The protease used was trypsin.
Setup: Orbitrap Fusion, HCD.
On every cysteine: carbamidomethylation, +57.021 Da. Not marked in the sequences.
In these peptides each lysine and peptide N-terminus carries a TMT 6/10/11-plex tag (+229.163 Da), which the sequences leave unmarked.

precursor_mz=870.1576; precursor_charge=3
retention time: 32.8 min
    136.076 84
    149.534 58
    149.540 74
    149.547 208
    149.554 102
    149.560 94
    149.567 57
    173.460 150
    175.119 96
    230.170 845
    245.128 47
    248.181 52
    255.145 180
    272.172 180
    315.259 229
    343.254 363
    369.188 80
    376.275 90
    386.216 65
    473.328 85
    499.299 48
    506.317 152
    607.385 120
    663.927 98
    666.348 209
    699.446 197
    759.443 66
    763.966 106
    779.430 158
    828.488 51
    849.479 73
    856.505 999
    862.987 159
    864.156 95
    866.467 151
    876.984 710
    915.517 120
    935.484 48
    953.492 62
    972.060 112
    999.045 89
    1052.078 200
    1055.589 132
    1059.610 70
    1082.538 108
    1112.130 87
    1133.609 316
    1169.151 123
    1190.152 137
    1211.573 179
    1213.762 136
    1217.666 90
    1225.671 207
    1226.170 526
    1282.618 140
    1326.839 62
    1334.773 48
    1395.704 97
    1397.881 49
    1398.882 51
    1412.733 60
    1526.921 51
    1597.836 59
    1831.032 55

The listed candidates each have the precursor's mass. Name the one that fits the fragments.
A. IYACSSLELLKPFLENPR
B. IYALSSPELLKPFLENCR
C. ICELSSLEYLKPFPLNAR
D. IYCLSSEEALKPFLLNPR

D = IYCLSSEEALKPFLLNPR.

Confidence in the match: almost certain, 99%
Peak annotations:
m/z 136.076: imm(Y)
m/z 175.119: y1
m/z 230.170: intact tag
m/z 245.128: int(PF)
m/z 255.145: y2-NH3
m/z 272.172: y2
m/z 315.259: a1
m/z 343.254: b1
m/z 369.188: y3-NH3
m/z 386.216: y3
m/z 499.299: y4
m/z 506.317: b2
m/z 607.385: y8 2+
m/z 663.927: y9 2+
m/z 666.348: b3
m/z 699.446: y10 2+
m/z 759.443: y6
m/z 763.966: y11 2+
m/z 779.430: b4
m/z 828.488: y12 2+
m/z 856.505: y7
m/z 864.156: p-H2O 3+
m/z 866.467: b5
m/z 876.984: b11 2+
m/z 915.517: y14 2+
m/z 935.484: b6-H2O
m/z 953.492: b6
m/z 972.060: y15 2+
m/z 999.045: b13 2+
m/z 1052.078: y16 2+
m/z 1055.589: b14 2+
m/z 1082.538: b7
m/z 1112.130: b15 2+
m/z 1133.609: y17 2+
m/z 1169.151: b16 2+
m/z 1211.573: b8
m/z 1213.762: y8
m/z 1217.666: b17 2+
m/z 1282.618: b9
m/z 1326.839: y9
m/z 1395.704: b10
m/z 1397.881: y10
m/z 1398.882: y10 isotope
m/z 1526.921: y11